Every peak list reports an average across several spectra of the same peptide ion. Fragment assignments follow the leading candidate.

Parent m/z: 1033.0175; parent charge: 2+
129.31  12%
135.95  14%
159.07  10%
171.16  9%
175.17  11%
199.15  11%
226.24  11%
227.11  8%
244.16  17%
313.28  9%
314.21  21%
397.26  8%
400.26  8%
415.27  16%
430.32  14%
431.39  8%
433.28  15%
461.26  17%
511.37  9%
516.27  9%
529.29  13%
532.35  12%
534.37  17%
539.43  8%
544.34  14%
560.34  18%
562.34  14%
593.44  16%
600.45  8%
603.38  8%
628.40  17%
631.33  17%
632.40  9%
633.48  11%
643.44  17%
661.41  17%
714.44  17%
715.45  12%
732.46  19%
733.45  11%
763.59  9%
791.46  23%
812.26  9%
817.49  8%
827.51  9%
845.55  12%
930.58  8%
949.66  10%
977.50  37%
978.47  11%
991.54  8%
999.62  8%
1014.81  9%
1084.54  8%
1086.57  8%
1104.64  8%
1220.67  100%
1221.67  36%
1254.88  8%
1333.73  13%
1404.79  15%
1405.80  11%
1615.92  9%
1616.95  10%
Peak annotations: 244.16: y2 +PK | 430.32: y3 +W | 593.44: y4 +Y | 1220.67: y11 | 1333.73: y12 +I | 1404.79: y13 +A | 199.15: b2 +TP | 415.27: b4 +TD | 562.34: b5 +F | 661.41: b6 +V | 732.46: b7 +A | 845.55: b8 +I | 999.62: b10 +PG | 226.24: y2-H2O | 977.50: y8-H2O | 397.26: b4-H2O | 544.34: b5-H2O | 643.44: b6-H2O | 714.44: b7-H2O | 827.51: b8-H2O | 171.16: a2 | 534.37: a5 | 633.48: a6 | 817.49: a8 | 159.07: W immonium | 733.45: b7 iso1 | 978.47: y8-H2O iso1 | 1221.67: y11 iso1 | 1405.80: y13 iso1
Possible sequences:
  TPTDFVAIPGASSEVYWPK	0.99
PTMs: none; Calculated mass: 2064.0204 Da; Intensity explained: 57%; Backbone bonds with an ion: 10 of 18

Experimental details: Sample origin: Zea mays. Which fragmentation method? HCD. The fragment scans are low resolution (about ±0.5 m/z).